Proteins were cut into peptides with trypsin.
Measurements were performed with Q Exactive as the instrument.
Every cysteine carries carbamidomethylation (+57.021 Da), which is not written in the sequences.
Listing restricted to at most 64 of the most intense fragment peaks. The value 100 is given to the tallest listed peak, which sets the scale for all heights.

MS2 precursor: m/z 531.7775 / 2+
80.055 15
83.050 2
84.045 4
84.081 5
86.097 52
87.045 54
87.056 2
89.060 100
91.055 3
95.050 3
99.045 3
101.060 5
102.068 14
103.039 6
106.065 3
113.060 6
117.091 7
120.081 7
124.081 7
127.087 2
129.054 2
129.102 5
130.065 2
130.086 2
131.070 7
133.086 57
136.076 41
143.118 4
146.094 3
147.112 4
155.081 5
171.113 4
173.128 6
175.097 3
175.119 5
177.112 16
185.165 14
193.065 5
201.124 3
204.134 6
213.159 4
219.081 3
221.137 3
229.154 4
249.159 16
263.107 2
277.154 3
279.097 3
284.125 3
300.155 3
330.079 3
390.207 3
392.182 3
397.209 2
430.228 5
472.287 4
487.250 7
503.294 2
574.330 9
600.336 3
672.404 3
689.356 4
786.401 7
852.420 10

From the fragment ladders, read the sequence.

The precursor sits at m/z 531.7775 with charge 2+, so the neutral mass is 1061.540 Da.

y series, C-terminal end first, starting from the mass of water plus a proton (19.018):
y1 147.112: +128.094 = K
y2 204.134: +57.022 = G
y4 430.228: +226.094 = a gap that could be E + P
y5 487.250: +57.022 = G
y6 600.336: +113.086 = L/I
y? 786.401: +186.065 = a gap that could be W, or A + D, or E + G
Subtract the last y ion from the whole peptide (MH+): 276.15 = a gap that could be L/I + Y

b series, reading in from the N-terminus, initial value a proton (1.007):
b2 277.154: +276.147 = a gap that could be L/I + Y
b3 392.182: +115.028 = D

b 392.182 plus y 600.336 differs from the neutral mass plus two protons by 71.04 = A

Combined: <276.147>DALG<226.094>GK. These steps give only the mass of each gap. L = Leu or Ile.

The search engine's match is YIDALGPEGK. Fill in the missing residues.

276.147 Da is YI, whose residues add up to 276.147.
226.094 Da is PE, whose residues add up to 226.095.
Calculated mass 1061.539 Da; observed 1061.540 Da.

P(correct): 0.99
Marked peaks: imm. E-H2O at 84.05; imm. K-NH3 at 84.08; imm. L/I at 86.10; y(1)-H2O+ at 129.10; y(1)-NH3+ at 130.09; imm. Y at 136.08; y(1)+ at 147.11; y(2)+ at 204.13; a(2)+ at 249.16; b(2)+ at 277.15; internal-GPE at 284.13; internal-IDA at 300.16; b(3)+ at 392.18; internal-LGPE at 397.21; y(4)+ at 430.23; y(5)+ at 487.25; y(6)+ at 600.34; y(8)+ at 786.40